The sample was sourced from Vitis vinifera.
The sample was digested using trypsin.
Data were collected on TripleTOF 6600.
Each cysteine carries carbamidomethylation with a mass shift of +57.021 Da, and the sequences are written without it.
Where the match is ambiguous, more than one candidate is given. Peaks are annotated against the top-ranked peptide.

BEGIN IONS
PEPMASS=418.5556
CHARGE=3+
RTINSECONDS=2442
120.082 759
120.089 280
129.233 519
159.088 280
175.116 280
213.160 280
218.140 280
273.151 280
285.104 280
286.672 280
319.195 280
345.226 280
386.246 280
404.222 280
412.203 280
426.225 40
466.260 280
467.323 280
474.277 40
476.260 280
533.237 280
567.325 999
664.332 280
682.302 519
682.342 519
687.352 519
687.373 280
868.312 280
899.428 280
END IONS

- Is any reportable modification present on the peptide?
  Modifications to report: none.

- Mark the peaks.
  immonium F = 120.08, b_3+ = 273.15, b_5++ = 286.67, y_3+ = 319.20, b_4+ = 386.25, y_4+ = 466.26, y_5+ = 567.33, y_6-H2O+ = 664.33, y_6+ = 682.34, b_6+ = 687.35

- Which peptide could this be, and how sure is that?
  GKSIWDTFTAK [99%]

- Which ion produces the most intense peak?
  For m/z 567.325, the assignment is y_5+: the last 5 residues (TFTAK), charge 1+.

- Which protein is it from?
  Beta-glucosidase 13 (VitviT2T_020655, A0ABY9D566), residues 58 to 68 (shared; other genes: 6).